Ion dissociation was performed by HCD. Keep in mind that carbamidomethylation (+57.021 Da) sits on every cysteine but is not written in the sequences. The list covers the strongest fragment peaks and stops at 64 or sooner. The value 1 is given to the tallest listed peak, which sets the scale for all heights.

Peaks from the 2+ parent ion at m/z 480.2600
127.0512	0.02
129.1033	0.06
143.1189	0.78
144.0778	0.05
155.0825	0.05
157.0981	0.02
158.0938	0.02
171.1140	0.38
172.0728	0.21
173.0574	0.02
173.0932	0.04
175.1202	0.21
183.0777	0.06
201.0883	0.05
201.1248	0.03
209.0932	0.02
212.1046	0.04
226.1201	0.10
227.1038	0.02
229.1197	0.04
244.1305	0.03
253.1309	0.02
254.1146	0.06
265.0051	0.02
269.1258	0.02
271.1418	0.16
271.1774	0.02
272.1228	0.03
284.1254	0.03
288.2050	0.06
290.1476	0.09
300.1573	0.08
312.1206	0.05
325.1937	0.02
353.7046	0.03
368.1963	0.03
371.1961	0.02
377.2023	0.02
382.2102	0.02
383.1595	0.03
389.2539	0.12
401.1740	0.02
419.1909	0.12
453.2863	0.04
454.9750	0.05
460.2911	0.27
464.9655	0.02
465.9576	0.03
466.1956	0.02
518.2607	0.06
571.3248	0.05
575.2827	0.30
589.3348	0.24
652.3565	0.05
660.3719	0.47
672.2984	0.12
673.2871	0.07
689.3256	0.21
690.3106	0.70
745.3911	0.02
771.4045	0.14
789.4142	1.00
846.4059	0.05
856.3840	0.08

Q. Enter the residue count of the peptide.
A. The peptide has 9 residues.

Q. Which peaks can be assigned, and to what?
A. 143.1189 is a2, 155.0825 is AT-H2O internal, 158.0938 is y1-NH3, 171.1140 is b2, 173.0932 is AT internal, 175.1202 is y1, 183.0777 is EA-H2O internal, 201.0883 is EA internal, 201.1248 is VE-CO internal, 229.1197 is VE internal, 271.1774 is y2-NH3, 288.2050 is y2, 300.1573 is b3, 371.1961 is b4, 389.2539 is y3, 460.2911 is y4, 571.3248 is y5-H2O, 589.3348 is y5, 660.3719 is y6, 771.4045 is y7-H2O, 789.4142 is y7

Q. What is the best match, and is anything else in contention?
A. AVEAEATLR, 0.90
Likely interfering peptide: NGVNGVEDR (2+, m/z 480.23): 172.0728 is b2, 271.1418 is b3, 290.1476 is y2, 419.1909 is y3, 518.2607 is y4, 575.2827 is y5, 689.3256 is y6